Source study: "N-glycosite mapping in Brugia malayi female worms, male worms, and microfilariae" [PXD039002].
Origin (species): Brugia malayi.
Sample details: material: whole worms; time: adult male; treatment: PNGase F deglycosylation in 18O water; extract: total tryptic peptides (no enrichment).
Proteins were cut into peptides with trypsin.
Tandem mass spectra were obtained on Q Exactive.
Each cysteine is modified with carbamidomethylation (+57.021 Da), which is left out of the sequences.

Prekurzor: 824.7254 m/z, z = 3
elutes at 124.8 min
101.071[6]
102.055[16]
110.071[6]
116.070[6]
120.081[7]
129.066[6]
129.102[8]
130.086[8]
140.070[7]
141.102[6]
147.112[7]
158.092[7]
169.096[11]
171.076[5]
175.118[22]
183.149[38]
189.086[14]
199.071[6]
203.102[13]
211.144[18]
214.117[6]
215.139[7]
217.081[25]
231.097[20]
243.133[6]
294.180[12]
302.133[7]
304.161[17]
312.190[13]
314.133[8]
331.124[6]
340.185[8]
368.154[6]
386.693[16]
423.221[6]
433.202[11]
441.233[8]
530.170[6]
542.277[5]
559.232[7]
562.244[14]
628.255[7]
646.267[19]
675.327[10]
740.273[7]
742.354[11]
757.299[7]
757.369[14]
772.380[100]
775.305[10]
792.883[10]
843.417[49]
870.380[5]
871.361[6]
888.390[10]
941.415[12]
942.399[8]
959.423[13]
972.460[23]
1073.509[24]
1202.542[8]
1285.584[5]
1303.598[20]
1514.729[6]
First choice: SETDNVEIAPITETEAPIEEER
Conf.: almost certain, 99%
Precursor mass error: -0.3 ppm; Explained intensity: 86%; Bonds covered: 16 of 21; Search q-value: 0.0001; Organism: Brugia malayi; Precursor neutral mass: 2471.154 Da
Peak labels:
ion	m/z
imm. E	102.06
internal AP-CO	141.10
y1-NH3	158.09
internal AP	169.10
y1	175.12
internal PI-CO	183.15
a2	189.09
b2-H2O	199.07
internal ET-CO	203.10
internal PI	211.14
internal NV	214.12
internal IT	215.14
b2	217.08
internal ET	231.10
internal EI	243.13
internal PIT-H2O	294.18
internal TEA	302.13
y2	304.16
internal PIT	312.19
internal TDN	331.12
internal PIE	340.19
y6 2+	386.69
y3	433.20
internal PITE	441.23
b5-NH3	530.17
internal PITET	542.28
y4	562.24
b6-H2O	628.26
b6	646.27
y5	675.33
b7-H2O	757.30
y13 2+	757.37
y6	772.38
b7	775.31
y14 2+	792.88
y7	843.42
b8-H2O	870.38
b8-NH3	871.36
b8	888.39
b9-H2O	941.42
b9-NH3	942.40
b9	959.42
y8	972.46
y9	1073.51
y10	1202.54
y11-H2O	1285.58
y11	1303.60